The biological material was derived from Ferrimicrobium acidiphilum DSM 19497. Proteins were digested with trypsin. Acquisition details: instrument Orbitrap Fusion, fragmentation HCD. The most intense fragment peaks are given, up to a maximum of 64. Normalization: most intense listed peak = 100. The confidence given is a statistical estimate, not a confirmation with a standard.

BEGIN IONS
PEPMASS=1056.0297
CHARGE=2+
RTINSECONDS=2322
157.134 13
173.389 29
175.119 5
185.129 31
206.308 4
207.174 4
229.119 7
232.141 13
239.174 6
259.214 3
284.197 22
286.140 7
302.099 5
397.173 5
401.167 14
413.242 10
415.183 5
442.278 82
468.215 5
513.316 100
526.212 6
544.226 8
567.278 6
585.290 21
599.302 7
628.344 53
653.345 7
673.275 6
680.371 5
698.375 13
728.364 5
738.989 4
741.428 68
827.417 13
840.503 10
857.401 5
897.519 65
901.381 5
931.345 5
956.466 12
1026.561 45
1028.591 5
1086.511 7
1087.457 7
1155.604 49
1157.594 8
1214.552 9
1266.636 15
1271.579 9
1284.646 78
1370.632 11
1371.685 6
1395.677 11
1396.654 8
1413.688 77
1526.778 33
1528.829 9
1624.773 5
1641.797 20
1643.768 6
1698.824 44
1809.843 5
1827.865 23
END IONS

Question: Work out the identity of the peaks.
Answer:
m/z 175.119: y1 +R
m/z 232.141: y2 +G
m/z 442.278: y4 +PL
m/z 513.316: y5 +A
m/z 628.344: y6 +D
m/z 741.428: y7 +I
m/z 840.503: y8 +V
m/z 897.519: y9 +G
m/z 1026.561: y10 +E
m/z 1155.604: y11 +E
m/z 1284.646: y12 +E
m/z 1413.688: y13 +E
m/z 1526.778: y14 +L
m/z 1641.797: y15 +D
m/z 1698.824: y16 +G
m/z 1827.865: y17 +E
m/z 185.129: b2 +AL
m/z 284.197: b3 +V
m/z 413.242: b4 +E
m/z 585.290: b6 +GD
m/z 698.375: b7 +L
m/z 827.417: b8 +E
m/z 956.466: b9 +E
m/z 1214.552: b11 +EE
m/z 1271.579: b12 +G
m/z 1370.632: b13 +V
m/z 1266.636: y12-H2O
m/z 1395.677: y13-H2O
m/z 1396.654: y13-NH3
m/z 1624.773: y15-NH3
m/z 1809.843: y17-H2O
m/z 567.278: b6-H2O
m/z 157.134: a2
m/z 229.119: internal VE
m/z 286.140: internal VEG
m/z 302.099: internal EGD
m/z 401.167: internal VEGD
m/z 415.183: internal EGDL

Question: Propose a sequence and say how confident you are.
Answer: ALVEGDLEEEEGVIDAPLGR
Certainty: 0.99

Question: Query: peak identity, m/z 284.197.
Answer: Peak at m/z 284.197, assigned b3: the first 3 residues (ALV), charge 1+.

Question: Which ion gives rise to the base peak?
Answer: The peak at m/z 513.316 is the ion y5, which here means the last 5 residues (APLGR), charge 1+.